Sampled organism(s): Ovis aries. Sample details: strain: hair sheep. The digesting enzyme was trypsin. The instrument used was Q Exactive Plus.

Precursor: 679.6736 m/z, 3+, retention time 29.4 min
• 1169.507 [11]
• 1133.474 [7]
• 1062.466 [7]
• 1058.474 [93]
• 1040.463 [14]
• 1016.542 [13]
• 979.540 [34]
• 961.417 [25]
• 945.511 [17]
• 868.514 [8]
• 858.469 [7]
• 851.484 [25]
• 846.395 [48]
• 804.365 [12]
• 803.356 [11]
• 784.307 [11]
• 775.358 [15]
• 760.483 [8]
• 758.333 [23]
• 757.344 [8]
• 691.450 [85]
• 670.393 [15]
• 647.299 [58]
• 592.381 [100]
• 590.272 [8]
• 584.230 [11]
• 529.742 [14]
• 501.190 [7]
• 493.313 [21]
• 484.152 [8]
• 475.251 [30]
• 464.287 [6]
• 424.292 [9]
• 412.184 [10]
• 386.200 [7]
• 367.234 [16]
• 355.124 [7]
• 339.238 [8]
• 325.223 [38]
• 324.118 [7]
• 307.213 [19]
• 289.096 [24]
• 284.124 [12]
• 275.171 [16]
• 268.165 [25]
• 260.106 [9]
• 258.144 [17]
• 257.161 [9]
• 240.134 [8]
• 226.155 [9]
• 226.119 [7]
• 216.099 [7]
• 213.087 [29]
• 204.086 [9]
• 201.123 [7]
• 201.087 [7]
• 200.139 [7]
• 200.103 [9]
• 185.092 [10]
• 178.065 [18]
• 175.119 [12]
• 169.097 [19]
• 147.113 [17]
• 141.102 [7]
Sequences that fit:
1) KPVPAVVC[+57.0215]QPDAQGDAEQK, 99%
PTMs: carbamidomethylation on C8
Elemental formula: C86H141N25O30S
Theoretical neutral mass: 2035.9997 Da
Mass error: -0.4 ppm
Protein match: Fibrous sheath interacting protein 2 (FSIP2, A0AC11DI83)
Protein's organism: Ovis aries
Neutral mass: 2035.999 Da
Order taken from the database: K1-P2, P4-A5, A16-E17
Fragment assignments:
• 1169.507 [11] y11-17
• 1133.474 [7] unknown
• 1062.466 [7] unknown
• 1058.474 [93] y10
• 1040.463 [14] y10-18
• 1016.542 [13] unknown
• 979.540 [34] b9
• 961.417 [25] y9
• 945.511 [17] unknown
• 868.514 [8] unknown
• 858.469 [7] unknown
• 851.484 [25] b8
• 846.395 [48] y8
• 804.365 [12] unknown
• 803.356 [11] unknown
• 784.307 [11] unknown
• 775.358 [15] y7
• 760.483 [8] unknown
• 758.333 [23] y7-17
• 757.344 [8] y7-18
• 691.450 [85] b7
• 670.393 [15] unknown
• 647.299 [58] y6
• 592.381 [100] b6
• 590.272 [8] y5
• 584.230 [11] int. PDAQGD
• 529.742 [14] y10^2+
• 501.190 [7] unknown
• 493.313 [21] b5
• 484.152 [8] unknown
• 475.251 [30] y4
• 464.287 [6] int. PVPAV
• 424.292 [9] unknown
• 412.184 [10] int. QPDA
• 386.200 [7] y3-18
• 367.234 [16] int. VPAV
• 355.124 [7] unknown
• 339.238 [8] unknown
• 325.223 [38] b3
• 324.118 [7] unknown
• 307.213 [19] b3-18
• 289.096 [24] int. C[+57.0215]Q
• 284.124 [12] int. PDA
• 275.171 [16] y2
• 268.165 [25] int. VPA
• 260.106 [9] int. VC[+57.0215]
• 258.144 [17] y2-17
• 257.161 [9] y2-18
• 240.134 [8] unknown
• 226.155 [9] b2
• 226.119 [7] int. QP
• 216.099 [7] unknown
• 213.087 [29] int. PD
• 204.086 [9] unknown
• 201.123 [7] unknown
• 201.087 [7] int. AE
• 200.139 [7] unknown
• 200.103 [9] int. AQ
• 185.092 [10] int. PD-28
• 178.065 [18] unknown
• 175.119 [12] unknown
• 169.097 [19] int. PA
• 147.113 [17] y1
• 141.102 [7] int. PA-28